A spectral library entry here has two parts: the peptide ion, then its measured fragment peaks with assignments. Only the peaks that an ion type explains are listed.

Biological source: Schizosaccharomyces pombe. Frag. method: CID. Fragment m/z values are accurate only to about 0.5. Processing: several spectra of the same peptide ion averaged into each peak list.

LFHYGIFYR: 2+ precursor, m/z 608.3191
mz:380.30 int:7 b3-H2O,
mz:398.30 int:13 b3,
mz:478.40 int:100 y7(2+),
mz:485.40 int:8 y3,
mz:551.70 int:11 y8(2+),
mz:561.50 int:13 b4,
mz:598.60 int:17 y4,
mz:599.30 int:32 parent-H2O(2+),
mz:655.40 int:34 y5,
mz:656.40 int:10 y5 M+1,
mz:731.40 int:6 b6,
mz:818.40 int:44 y6,
mz:819.40 int:14 y6 M+1,
mz:878.50 int:3 b7,
mz:955.40 int:12 y7,
mz:956.50 int:5 y7 M+1
Chance of being right: 0.99

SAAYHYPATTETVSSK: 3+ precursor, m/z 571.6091
mz:321.30 int:6 y3,
mz:420.40 int:7 y4,
mz:426.90 int:7 y8(2+),
mz:472.90 int:10 b9-H2O(2+),
mz:482.00 int:9 b9(2+),
mz:511.00 int:6 y10(2+),
mz:521.30 int:30 y5,
mz:522.30 int:9 y5 M+1,
mz:523.30 int:11 b10-H2O(2+),
mz:532.40 int:5 b10(2+),
mz:647.50 int:6 b12(2+),
mz:650.40 int:28 y6,
mz:651.60 int:12 y6 M+1,
mz:661.10 int:4 y12(2+),
mz:693.40 int:7 b6,
mz:733.60 int:12 y13-H2O(2+),
mz:742.30 int:10 y13(2+),
mz:751.50 int:22 y7,
mz:752.50 int:7 y7 M+1,
mz:769.10 int:64 y14-H2O(2+),
mz:778.10 int:100 y14(2+),
mz:852.50 int:11 y8,
mz:861.50 int:16 b8,
mz:862.40 int:6 b8 M+1,
mz:962.60 int:5 b9
Chance of being right: 0.99

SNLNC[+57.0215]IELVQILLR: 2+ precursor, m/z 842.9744
mz:288.30 int:18 y2,
mz:401.40 int:28 y3,
mz:514.50 int:28 y4,
mz:589.30 int:13 b5,
mz:624.50 int:6 y5-H2O,
mz:625.50 int:9 y5-NH3,
mz:642.50 int:100 y5,
mz:643.50 int:12 y5 M+1,
mz:685.30 int:12 b6-NH3,
mz:702.20 int:14 b6,
mz:741.60 int:44 y6,
mz:814.30 int:17 b7-NH3,
mz:831.40 int:11 b7,
mz:834.00 int:11 parent-H2O(2+),
mz:927.40 int:15 b8-NH3,
mz:944.50 int:9 b8,
mz:983.60 int:73 y8,
mz:984.70 int:18 y8 M+1,
mz:1026.50 int:30 b9-NH3,
mz:1043.50 int:35 b9,
mz:1044.50 int:12 b9 M+1,
mz:1096.60 int:39 y9,
mz:1154.70 int:8 b10-NH3,
mz:1171.60 int:16 b10,
mz:1256.70 int:28 y10,
mz:1267.60 int:14 b11-NH3,
mz:1284.50 int:38 b11,
mz:1285.50 int:11 b11 M+1,
mz:1370.80 int:28 y11,
mz:1380.80 int:14 b12-NH3,
mz:1397.70 int:40 b12,
mz:1398.80 int:10 b12 M+1,
mz:1493.90 int:10 b13-NH3,
mz:1510.70 int:19 b13,
mz:1511.60 int:8 b13 M+1
Chance of being right: 0.99

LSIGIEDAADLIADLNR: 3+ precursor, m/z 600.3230
mz:175.20 int:5 y1,
mz:272.20 int:10 y2-NH3,
mz:289.20 int:15 y2,
mz:402.40 int:78 y3,
mz:403.40 int:12 y3 M+1,
mz:500.30 int:15 y4-NH3,
mz:517.30 int:100 y4,
mz:518.30 int:16 y4 M+1,
mz:527.30 int:5 y10-H2O(2+),
mz:549.70 int:17 b11(2+),
mz:570.30 int:13 y5-H2O,
mz:571.20 int:28 y5-NH3,
mz:572.20 int:10 y5-NH3 M+1,
mz:606.20 int:21 b12(2+),
mz:641.70 int:45 b13(2+),
mz:684.40 int:7 y6-NH3,
mz:701.30 int:42 y6,
mz:702.40 int:9 y6 M+1,
mz:734.40 int:4 y14-H2O(2+),
mz:755.90 int:11 b15(2+),
mz:799.50 int:14 b8,
mz:814.60 int:5 y7,
mz:870.40 int:6 b9,
mz:985.40 int:54 b10,
mz:986.30 int:19 b10 M+1,
mz:1098.30 int:48 b11,
mz:1099.20 int:25 b11 M+1
Chance of being right: 0.99

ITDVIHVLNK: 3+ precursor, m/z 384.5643
mz:187.20 int:8 a2,
mz:215.10 int:8 b2,
mz:305.80 int:2 y5(2+),
mz:362.20 int:5 y6(2+),
mz:374.20 int:7 y3,
mz:411.80 int:4 y7(2+),
mz:469.40 int:100 y8(2+),
mz:473.50 int:3 y4,
mz:520.00 int:98 y9(2+),
mz:610.50 int:3 y5,
mz:611.40 int:1 y5 M+1
Chance of being right: 0.99